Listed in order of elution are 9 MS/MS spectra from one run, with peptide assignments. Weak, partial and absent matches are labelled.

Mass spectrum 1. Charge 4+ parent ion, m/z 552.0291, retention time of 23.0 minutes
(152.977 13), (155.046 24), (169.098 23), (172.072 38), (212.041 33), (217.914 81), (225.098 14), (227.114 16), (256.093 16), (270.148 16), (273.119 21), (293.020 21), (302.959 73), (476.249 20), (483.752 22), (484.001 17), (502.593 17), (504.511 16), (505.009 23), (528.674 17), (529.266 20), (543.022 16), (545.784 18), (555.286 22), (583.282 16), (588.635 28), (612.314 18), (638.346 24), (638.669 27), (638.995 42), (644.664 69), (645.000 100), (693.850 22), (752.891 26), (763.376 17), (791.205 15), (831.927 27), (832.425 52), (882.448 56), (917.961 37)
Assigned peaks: {"b2-NH3": 155.046, "b2": 172.072, "b3-NH3": 256.093, "int TPA": 270.148, "b3": 273.119, "y4": 476.249, "y19++++": 483.752, "y19++++ iso1": 484.001, "int PATGTT": 529.266, "y10++": 545.784, "y17+++": 588.635, "y18+++": 612.314, "y12++": 638.346, "y19+++": 644.664, "y19+++ iso1": 645.000, "y13-NH3++": 693.850, "y14++": 752.891, "y16++": 831.927, "y16++ iso1": 832.425, "y17++": 882.448, "y18++": 917.961}
Suggested sequence: GNTPATGTTQGKKAEGTQNQSK isolated at M+1 90%
Explained intensity: 57% | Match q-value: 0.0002 | Protein match: Ribosome-binding protein 1 (RRBP1, Q9P2E9) | Protein positions: 189-210 | Neutral mass: 2204.087 Da (M+1 peak)

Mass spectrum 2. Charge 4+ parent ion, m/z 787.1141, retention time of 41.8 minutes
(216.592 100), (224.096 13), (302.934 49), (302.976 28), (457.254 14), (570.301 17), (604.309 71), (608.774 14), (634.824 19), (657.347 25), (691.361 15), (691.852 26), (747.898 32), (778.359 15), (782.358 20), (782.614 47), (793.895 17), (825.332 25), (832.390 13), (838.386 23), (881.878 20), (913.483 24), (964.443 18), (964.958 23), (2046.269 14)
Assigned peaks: {"b7++": 457.254, "b9++": 570.301, "y5": 604.309, "y11++": 608.774, "b10++": 634.824, "b11++": 691.361, "b12++": 747.898, "parent-NH3++++": 782.358, "parent-NH3++++ iso1": 782.614, "y15++": 825.332, "y16++": 881.878, "b7": 913.483}
Suggested sequence: EQNREKKPEELISC[+57.0215]ADC[+57.0215]GNSGHPSC[+57.0215]LK isolated at M+2 90%
Explained intensity: 47% | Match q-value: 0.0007 | Protein match: Histone acetyltransferase KAT6A (KAT6A, Q92794) | Protein positions: 217-243 | Neutral mass: 3144.427 Da (M+2 peak)

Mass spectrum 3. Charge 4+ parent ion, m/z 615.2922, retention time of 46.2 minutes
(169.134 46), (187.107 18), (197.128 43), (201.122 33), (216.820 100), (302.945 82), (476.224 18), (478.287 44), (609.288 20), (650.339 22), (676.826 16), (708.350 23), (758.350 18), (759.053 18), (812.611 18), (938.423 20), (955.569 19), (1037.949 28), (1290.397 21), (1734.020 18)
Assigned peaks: {"b2": 187.107, "y8++": 478.287, "y11++": 650.339, "y8": 955.569, "y18++": 1037.949}
Suggested sequence: SVPVTVDDDDDDNDPENRIAKK isolated at M+1 60%
Neutral mass: 2457.140 Da (M+1 peak)

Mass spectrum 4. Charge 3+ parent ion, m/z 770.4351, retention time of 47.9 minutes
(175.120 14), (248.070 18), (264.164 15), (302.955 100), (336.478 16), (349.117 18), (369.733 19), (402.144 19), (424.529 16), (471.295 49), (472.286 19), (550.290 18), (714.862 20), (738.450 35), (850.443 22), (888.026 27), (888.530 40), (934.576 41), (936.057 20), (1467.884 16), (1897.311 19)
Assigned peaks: {"b2": 248.070, "b3": 349.117, "y7++": 369.733, "b4-H2O": 402.144, "y4": 471.295, "b11-H2O++": 550.290, "y7": 738.450, "y17++": 888.026, "y17++ iso1": 888.530, "y9": 934.576, "y18-NH3++": 936.057}
Suggested sequence: C[+57.0215]STAIATGLKNQKPVPAVPVQK isolated at M+2 85%
Explained intensity: 54% | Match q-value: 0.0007 | Protein match: Kinesin-like protein KIFC1 (KIFC1, Q9BW19) | Protein positions: 95-116 | Neutral mass: 2308.283 Da (M+2 peak)

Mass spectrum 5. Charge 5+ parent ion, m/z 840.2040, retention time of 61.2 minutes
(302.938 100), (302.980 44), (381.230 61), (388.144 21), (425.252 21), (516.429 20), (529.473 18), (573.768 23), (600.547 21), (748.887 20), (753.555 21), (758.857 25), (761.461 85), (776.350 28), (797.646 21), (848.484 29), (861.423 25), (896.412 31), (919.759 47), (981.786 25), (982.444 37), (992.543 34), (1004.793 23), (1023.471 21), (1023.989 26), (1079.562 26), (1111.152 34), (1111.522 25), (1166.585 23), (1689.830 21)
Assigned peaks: {"y6++": 381.230, "y6": 761.461, "y7": 848.484, "b26+++": 919.759, "b27+++": 981.786, "y9": 992.543, "y10": 1079.562, "y11": 1166.585}
Suggested sequence: AGAVNNQSRPQSHSSGEFSLLHDHEAWSSSGSSPIQYLK isolated at M+1 55%
Neutral mass: 4195.984 Da (M+1 peak)

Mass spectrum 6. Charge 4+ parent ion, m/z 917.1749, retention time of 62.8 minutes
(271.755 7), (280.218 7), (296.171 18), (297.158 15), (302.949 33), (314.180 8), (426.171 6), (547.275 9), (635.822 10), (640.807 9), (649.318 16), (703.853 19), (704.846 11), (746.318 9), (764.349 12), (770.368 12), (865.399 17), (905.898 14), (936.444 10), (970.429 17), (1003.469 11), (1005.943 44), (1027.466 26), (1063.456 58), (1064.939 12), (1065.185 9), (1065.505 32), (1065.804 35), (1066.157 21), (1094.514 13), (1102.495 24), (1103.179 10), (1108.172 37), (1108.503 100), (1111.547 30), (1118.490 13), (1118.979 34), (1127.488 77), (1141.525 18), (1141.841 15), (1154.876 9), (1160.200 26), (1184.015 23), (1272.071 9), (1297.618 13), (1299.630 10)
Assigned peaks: {"b10-H2O++": 547.275, "b11-NH3++": 640.807, "b11++": 649.318, "y13++": 703.853, "y6": 764.349, "y7": 865.399, "y16++": 905.898, "y8": 936.444, "y17++": 970.429, "y18++": 1005.943, "y26+++": 1027.466, "y19++": 1063.456, "b10-NH3": 1094.514, "y28+++": 1108.172, "y28+++ iso1": 1108.503, "b10": 1111.547, "y20-H2O++": 1118.490, "y20-NH3++": 1118.979, "y20++": 1127.488, "y30+++": 1160.200, "y21++": 1184.015, "b11": 1297.618}
Suggested sequence: ANGVEINREQWIQDAEEC[+57.0215]DRAGSVATC[+57.0215]QAVMR isolated at M+2 90%
Explained intensity: 64% | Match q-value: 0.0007 | Protein match: Pre-mRNA-processing factor 6 (PRPF6, O94906) | Protein positions: 496-527 | Neutral mass: 3664.670 Da (M+2 peak)

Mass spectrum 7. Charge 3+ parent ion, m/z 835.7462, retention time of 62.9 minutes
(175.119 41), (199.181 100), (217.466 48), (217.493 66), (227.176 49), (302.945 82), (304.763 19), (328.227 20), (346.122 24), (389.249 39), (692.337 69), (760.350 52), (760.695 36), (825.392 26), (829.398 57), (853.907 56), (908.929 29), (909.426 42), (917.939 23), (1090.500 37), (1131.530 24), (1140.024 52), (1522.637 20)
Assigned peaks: {"y1": 175.119, "a2": 199.181, "b2": 227.176, "b3": 328.227, "int TED": 346.122, "y3": 389.249, "y6": 692.337, "y20+++": 760.350, "y14++": 825.392, "y7": 829.398, "y15++": 853.907, "y16-H2O++": 908.929, "y16-NH3++": 909.426, "y16++": 917.939, "y9": 1090.500, "y20-NH3++": 1131.530, "y20++": 1140.024}
Suggested sequence: LITEDVQGKNCLTNFHGMDLTR 90%
Explained intensity: 73% | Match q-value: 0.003 | Protein match: Small ribosomal subunit protein eS1 (RPS3A, P61247) | Protein positions: 86-107 | Neutral mass: 2504.217 Da

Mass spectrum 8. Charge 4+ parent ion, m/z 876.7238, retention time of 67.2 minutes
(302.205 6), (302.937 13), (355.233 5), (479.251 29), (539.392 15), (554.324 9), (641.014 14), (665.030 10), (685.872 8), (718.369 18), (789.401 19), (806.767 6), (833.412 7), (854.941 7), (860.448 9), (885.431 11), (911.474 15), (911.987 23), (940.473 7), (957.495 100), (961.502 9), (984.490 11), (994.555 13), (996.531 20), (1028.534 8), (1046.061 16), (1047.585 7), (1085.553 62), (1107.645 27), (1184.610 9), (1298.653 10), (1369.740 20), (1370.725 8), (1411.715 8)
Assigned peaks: {"y10++": 479.251, "b5": 539.392, "b10++": 554.324, "b17+++": 641.014, "y7": 718.369, "y8": 789.401, "y9": 860.448, "b16++": 911.474, "y10-NH3": 940.473, "y10": 957.495, "b9": 994.555, "b18++": 996.531, "y11": 1028.534, "b19++": 1046.061, "y12": 1085.553, "b10": 1107.645, "y13": 1184.610, "y14": 1298.653}
Suggested sequence: LAIKLPDDQIPKTNC[+57.0215]NVAVINVGAPAAGMNAAVR isolated at M+2 90%
Explained intensity: 71% | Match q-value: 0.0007 | Protein match: ATP-dependent 6-phosphofructokinase, platelet type (PFKP, Q01813) | Protein positions: 397-430 | Neutral mass: 3502.866 Da (M+2 peak)

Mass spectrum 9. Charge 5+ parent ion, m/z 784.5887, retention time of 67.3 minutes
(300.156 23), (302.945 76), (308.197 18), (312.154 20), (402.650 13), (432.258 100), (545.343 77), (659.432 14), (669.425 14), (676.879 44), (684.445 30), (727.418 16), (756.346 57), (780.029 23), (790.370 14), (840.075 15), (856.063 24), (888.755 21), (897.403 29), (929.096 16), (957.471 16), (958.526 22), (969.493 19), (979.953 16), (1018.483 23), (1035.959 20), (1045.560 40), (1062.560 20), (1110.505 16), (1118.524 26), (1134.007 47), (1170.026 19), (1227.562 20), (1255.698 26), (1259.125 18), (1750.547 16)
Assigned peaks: {"b3": 300.156, "int PPI": 308.197, "int PVD": 312.154, "y4": 432.258, "y5": 545.343, "y13++": 676.879, "b7-H2O": 756.346, "b19+++": 780.029, "b21+++": 856.063, "y9": 958.526, "y10": 1045.560, "y12": 1255.698}
Suggested sequence: LDAPVDYFYRPETQHREGYNNPPISGENLIGLSR isolated at M+1 30%; alternatively LDAPVDYFYRPETQHREGYN[+0.9840]NPPISGENLIGLSR 15%; alternatively LDAPVDYFYRPETQHREGYNN[+0.9840]PPISGENLIGLSR 10%; alternatively LDAPVDYFYRPETQ[+0.9840]HREGYNNPPISGENLIGLSR 5%
The 1 Da shift has two readings: isotope or deamidation.
Neutral mass: 3917.907 Da (M+1 peak)

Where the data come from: Source organism: Homo sapiens. Sample details: strain: HEK293; material: cells; extract: FLAG immunoprecipitation. The digestion used trypsin. Instrument used: Q Exactive HF. Fragmentation used: HCD.